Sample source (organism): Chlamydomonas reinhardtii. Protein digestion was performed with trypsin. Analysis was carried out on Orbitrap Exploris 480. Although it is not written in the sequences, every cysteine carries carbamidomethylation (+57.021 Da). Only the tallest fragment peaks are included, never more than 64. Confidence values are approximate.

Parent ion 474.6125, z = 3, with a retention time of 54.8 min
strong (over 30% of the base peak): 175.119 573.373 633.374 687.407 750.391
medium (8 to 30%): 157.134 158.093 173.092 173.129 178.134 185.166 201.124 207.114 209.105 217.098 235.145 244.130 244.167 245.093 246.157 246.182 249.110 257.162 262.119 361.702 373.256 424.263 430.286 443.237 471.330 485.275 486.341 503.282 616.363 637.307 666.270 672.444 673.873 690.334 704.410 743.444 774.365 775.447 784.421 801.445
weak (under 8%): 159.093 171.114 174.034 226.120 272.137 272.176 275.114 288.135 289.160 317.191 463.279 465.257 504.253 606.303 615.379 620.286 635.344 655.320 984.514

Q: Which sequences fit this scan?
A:
1. KHDQAGLVSIVVR | almost certain

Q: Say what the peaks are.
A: y5 = 573.373; y1 = 175.119; b7 = 750.391; y3 = 373.256; y6 = 672.444; y4 = 486.341; b6 = 637.307; y1-NH3 = 158.093; y2-NH3 = 257.162; b6-NH3 = 620.286

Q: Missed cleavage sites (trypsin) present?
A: Cleavage was missed after K1, for a total of 1.

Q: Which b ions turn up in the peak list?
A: b6 and b7.

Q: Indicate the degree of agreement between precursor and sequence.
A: theoretical_mz=474.6123; error=+0.4 ppm.